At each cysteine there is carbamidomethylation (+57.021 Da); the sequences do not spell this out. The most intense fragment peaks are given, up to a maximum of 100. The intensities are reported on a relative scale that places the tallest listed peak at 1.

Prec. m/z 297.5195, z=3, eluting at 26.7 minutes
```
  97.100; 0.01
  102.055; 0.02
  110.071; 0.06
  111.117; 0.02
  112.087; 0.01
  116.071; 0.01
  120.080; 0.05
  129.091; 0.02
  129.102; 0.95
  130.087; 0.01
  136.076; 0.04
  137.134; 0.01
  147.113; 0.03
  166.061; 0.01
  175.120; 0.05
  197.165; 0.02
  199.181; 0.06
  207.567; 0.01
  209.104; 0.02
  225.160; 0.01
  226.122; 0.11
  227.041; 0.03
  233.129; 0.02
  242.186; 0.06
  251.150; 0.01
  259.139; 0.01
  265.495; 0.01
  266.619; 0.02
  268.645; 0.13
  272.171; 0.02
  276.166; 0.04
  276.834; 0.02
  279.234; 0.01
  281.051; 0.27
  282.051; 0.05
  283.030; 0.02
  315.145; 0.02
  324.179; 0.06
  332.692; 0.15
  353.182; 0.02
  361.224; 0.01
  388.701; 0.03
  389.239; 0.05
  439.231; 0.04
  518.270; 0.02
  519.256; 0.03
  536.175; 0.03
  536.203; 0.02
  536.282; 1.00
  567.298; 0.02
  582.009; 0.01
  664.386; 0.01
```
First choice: LIKPYTR 0.99
PTMs: none
Calculated monoisotopic mass: 889.5385 Da
Intensity explained: 47%
Bond coverage: 6 of 6
Neutral mass: 889.537 Da
Fragment annotation: 536.28 y4; 332.69 y5 2+; 268.65 y4 2+; 242.19 internal IK; 199.18 a2; 324.18 y5-NH3 2+; 175.12 y1; 389.24 y6 2+; 276.17 y2; 136.08 immonium Y; 439.23 y3; 519.26 y4-NH3; 518.27 y4-H2O; 664.39 y5; 112.09 immonium R-NH3; 259.14 y2-NH3

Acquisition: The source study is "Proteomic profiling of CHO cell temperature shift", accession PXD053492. Origin (species): Cricetulus griseus. Recorded for this sample: strain: CHO-K1 (monoclonal antibody producing); material: cells; medium: SFM-II; treatment: 37 °C (no shift). Proteolysis: trypsin. Instrument and fragmentation method: Orbitrap Eclipse, HCD.